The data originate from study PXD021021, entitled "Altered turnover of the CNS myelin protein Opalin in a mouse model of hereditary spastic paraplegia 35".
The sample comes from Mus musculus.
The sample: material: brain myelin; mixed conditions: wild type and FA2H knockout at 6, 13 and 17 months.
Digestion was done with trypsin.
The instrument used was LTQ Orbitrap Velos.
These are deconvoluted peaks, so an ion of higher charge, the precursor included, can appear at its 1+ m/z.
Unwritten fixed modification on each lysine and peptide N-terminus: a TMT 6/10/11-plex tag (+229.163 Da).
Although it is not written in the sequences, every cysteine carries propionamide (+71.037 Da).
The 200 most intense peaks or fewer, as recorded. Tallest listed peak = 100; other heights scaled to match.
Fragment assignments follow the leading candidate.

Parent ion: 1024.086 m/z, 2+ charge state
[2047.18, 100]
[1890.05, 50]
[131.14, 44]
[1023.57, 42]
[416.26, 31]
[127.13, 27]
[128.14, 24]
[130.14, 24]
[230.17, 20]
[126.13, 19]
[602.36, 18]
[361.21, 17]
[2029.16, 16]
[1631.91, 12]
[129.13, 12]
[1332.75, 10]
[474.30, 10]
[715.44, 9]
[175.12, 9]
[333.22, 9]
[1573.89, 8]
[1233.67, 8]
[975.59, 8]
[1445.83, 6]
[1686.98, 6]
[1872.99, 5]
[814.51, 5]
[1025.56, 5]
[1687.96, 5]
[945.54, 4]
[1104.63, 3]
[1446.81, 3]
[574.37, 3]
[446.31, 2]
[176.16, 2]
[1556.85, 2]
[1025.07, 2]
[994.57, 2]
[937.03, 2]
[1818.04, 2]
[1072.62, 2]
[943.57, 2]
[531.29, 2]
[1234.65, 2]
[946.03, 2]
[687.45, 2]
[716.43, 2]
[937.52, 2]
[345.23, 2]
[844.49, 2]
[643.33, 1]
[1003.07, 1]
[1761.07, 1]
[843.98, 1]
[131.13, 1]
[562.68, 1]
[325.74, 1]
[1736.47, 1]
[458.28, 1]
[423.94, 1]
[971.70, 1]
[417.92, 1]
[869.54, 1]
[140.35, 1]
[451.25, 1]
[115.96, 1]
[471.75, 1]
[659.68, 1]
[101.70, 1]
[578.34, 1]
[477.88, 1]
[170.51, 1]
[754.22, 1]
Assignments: y1 +R at 175.12; y3 +GI at 345.23; y4 +A at 416.26; y5 +D at 531.29; y7 +SK at 975.59; y8 +E at 1104.63; y9 +E at 1233.67; y10 +V at 1332.75; y11 +L at 1445.83; y12 +Q at 1573.89; y13 +L at 1686.98; y13(2+) at 843.98; b1 +M at 361.21; b2 +L at 474.30; b3 +Q at 602.36; b4 +L at 715.44; b5 +V at 814.51; b6 +E at 943.57; b7 +E at 1072.62; b10 +SKD at 1631.91; b13(2+) +AGI at 937.03; y12-NH3 at 1556.85; a1 at 333.22; a2 at 446.31; a3 at 574.37; a4 at 687.45; p at 2047.18; intact tag at 230.17; reporter ion at 126.13; reporter ion at 127.13; reporter ion at 128.14; reporter ion at 129.13; reporter ion at 130.14; reporter ion at 131.14
Possible peptides:
#1 MLQLVEESKDAGIR - 99%
Modifications: only the fixed ones
Elemental formula: C83[13C]8H157N21[15N]2O27S
Calculated mass: 2046.1549 Da
Bonds covered: 11 of 13
Taxon: Mus musculus
Measured neutral mass: 2046.157 Da